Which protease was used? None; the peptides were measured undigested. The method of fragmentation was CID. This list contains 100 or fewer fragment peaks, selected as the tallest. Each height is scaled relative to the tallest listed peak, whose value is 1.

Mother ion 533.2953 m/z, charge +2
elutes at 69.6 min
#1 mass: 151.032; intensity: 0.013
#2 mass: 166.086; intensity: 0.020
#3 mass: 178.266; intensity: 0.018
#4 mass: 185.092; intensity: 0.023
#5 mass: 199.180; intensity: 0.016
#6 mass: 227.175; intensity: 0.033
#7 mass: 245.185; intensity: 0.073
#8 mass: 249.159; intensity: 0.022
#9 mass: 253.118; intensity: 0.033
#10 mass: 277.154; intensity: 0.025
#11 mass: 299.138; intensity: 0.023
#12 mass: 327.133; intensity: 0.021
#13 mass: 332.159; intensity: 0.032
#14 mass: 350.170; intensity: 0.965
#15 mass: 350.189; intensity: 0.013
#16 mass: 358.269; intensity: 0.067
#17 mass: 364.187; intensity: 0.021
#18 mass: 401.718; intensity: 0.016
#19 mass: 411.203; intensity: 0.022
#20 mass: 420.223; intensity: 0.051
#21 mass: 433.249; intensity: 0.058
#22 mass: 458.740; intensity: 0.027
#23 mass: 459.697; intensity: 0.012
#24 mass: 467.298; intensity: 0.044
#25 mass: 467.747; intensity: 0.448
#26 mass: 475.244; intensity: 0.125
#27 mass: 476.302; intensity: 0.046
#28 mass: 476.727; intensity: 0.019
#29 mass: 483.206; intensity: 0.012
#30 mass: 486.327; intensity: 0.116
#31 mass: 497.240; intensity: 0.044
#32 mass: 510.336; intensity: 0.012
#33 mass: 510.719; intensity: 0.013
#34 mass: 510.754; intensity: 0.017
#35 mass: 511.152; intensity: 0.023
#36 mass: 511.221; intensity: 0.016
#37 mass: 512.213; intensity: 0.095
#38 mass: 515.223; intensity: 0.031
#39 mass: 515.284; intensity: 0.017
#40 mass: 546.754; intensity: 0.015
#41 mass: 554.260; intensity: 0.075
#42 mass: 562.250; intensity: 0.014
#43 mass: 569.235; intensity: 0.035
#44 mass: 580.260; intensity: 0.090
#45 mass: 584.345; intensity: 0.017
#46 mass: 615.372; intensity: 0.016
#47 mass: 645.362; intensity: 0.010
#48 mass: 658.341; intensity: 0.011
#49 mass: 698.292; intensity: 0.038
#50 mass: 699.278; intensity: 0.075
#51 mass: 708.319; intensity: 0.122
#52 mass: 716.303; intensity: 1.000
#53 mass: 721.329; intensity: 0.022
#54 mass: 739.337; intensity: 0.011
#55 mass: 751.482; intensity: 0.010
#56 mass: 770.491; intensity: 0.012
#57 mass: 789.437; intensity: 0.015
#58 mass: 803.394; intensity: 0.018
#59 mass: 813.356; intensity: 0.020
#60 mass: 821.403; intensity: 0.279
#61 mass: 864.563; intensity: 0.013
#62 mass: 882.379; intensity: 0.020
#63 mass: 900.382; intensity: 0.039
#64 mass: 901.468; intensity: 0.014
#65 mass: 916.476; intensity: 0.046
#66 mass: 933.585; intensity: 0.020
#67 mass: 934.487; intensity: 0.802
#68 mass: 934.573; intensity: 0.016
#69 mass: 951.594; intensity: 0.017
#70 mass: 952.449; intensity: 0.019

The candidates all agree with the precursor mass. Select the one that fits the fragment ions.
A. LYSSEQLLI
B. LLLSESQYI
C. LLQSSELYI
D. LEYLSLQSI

Answer: A

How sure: 0.99
Interpreted peaks: 245.185 is y2, 358.269 is y3, 486.327 is y4, 615.372 is y5, 789.437 is y7, 277.154 is b2, 364.187 is b3, 580.260 is b5, 708.319 is b6, 821.403 is b7, 934.487 is b8, 227.175 is y2-H2O, 562.250 is b5-H2O, 803.394 is b7-H2O, 916.476 is b8-H2O, 249.159 is a2
Apparently also in the isolation window: YYGQGFPSF, 2+, precursor 533.24. Ions: 166.086 is y1, 253.118 is y2, 327.133 is b2, 350.170 is y3, 497.240 is y4, 512.213 is b4, 554.260 is y5, 569.235 is b5, 716.303 is b6, 739.337 is y7, 813.356 is b7, 900.382 is b8